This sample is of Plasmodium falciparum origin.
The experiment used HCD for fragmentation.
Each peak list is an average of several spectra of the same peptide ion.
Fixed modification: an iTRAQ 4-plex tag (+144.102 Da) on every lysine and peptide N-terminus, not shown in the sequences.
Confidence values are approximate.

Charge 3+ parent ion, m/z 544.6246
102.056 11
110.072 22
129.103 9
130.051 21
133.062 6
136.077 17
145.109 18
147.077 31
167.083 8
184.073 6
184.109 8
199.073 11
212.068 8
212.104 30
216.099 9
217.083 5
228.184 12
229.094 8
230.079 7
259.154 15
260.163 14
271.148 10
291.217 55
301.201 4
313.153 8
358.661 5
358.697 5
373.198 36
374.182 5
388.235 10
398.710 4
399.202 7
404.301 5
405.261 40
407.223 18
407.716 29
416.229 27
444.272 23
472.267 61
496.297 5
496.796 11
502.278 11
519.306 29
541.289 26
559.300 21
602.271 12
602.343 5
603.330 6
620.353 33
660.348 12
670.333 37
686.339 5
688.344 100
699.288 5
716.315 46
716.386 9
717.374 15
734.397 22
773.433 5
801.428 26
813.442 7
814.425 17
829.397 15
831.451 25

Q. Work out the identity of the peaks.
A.
mz,ion
688.344,b5
472.267,b3
291.217,y1
405.261,y2
670.333,b5-H2O
373.198,b2
620.353,y4
212.104,int(PN)
407.716,y6-NH3²⁺
519.306,y3
416.229,y6²⁺
801.428,b6
541.289,b4-H2O
831.451,y6
444.272,a3
734.397,y5
559.300,b4
145.109,intact tag
407.223,y6-H2O²⁺
814.425,y6-NH3
259.154,b1
717.374,y5-NH3
660.348,a5
502.278,y3-NH3
102.056,imm(E)
199.073,int(SE-H2O)
388.235,y2-NH3
216.099,int(NT)
716.386,y5-H2O
184.109,int(PN-CO)
313.153,int(PNT)
229.094,int(NN)
813.442,y6-H2O
603.330,y4-NH3
602.343,y4-H2O
773.433,a6
217.083,int(SE)
358.697,y5-H2O²⁺

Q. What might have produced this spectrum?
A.
- NNVSELPNTNNK - near certain

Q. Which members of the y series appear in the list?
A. y1, y2, y3, y4, y5 and y6.